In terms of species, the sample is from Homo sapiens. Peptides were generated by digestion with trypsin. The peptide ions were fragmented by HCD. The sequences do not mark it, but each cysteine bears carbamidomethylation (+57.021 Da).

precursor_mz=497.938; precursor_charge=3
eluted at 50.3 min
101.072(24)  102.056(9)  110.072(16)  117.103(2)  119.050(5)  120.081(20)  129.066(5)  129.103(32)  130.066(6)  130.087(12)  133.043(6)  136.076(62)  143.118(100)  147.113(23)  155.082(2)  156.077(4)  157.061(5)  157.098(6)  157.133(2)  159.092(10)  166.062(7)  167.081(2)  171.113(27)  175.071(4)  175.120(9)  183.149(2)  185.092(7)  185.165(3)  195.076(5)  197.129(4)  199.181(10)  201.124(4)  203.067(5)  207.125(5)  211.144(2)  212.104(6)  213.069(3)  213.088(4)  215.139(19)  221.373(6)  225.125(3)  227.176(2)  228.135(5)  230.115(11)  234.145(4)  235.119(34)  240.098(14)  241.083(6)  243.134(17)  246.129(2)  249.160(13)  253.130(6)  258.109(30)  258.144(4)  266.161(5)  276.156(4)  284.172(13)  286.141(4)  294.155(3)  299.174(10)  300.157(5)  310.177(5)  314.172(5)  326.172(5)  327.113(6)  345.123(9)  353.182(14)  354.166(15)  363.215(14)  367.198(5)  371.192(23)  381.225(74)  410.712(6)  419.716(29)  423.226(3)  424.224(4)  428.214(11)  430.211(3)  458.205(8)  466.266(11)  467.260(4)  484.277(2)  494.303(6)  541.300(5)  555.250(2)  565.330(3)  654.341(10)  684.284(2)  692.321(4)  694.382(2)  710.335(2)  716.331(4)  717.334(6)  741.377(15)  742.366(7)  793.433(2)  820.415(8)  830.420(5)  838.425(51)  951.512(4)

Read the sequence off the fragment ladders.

Precursor: m/z 497.938; charge: 3+; neutral mass: 1490.792 Da.

The y ions, taken from the C-terminus, build up from water plus a proton (19.018):
y1 147.113: +128.095 = K
y2 284.172: +137.059 = H
y3 381.225: +97.053 = P
y5 654.341: +273.116 = a gap consistent with C(+57.02) + L/I, or S + W
y6 741.377: +87.036 = S
y7 838.425: +97.048 = P
y8 951.512: +113.087 = L/I
Beyond the last y ion, up to the whole peptide (MH+): 540.29 = an unresolved gap

We read the b series from the N-terminus, starting from a proton (1.007):
b2 171.113: +170.106 = a gap consistent with A + V, or G + L/I
b3 299.174: +128.061 = Q
b4 428.214: +129.040 = E
b5 541.300: +113.086 = L/I

These steps get as far as [170.106]QELLPS[273.116]PHK, leaving the gaps open. Each L may be isoleucine.

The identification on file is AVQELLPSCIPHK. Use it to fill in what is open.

The gap of 170.106 is AV, calculated 170.106.
The gap of 273.116 is C(cam)I, calculated 273.115.
Peptide mass: 1490.792 Da (calculated).

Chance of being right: 0.99
Fragment assignments:
* 101.072 = immonium Q
* 102.056 = immonium E
* 110.072 = immonium H
* 129.103 = y1-H2O
* 130.087 = y1-NH3
* 133.043 = immonium C(cam)
* 143.118 = a2
* 147.113 = y1
* 157.098 = internal-PS-CO
* 167.081 = internal-PS-H2O
* 171.113 = b2
* 183.149 = internal-LP-CO
* 185.092 = internal-PS
* 199.181 = internal-LL-CO
* 207.125 = internal-PH-CO
* 211.144 = internal-LP
* 215.139 = internal-EL-CO
* 225.125 = internal-EL-H2O
* 227.176 = internal-LL
* 228.135 = internal-VQ
* 230.115 = internal-QE-CO
* 235.119 = internal-PH
* 240.098 = internal-QE-H2O
* 243.134 = internal-EL
* 258.109 = internal-QE
* 266.161 = y2-H2O
* 284.172 = y2
* 299.174 = b3
* 327.113 = internal-PSC-H2O
* 345.123 = internal-PSC
* 363.215 = y3-H2O
* 371.192 = y6^2
* 381.225 = y3
* 410.712 = y7-H2O^2
* 419.716 = y7^2
* 428.214 = b4
* 458.205 = internal-LPSC
* 484.277 = internal-QELL
* 541.300 = b5
* 654.341 = y5
* 692.321 = internal-PSCIPH
* 741.377 = y6
* 820.415 = y7-H2O
* 838.425 = y7
* 951.512 = y8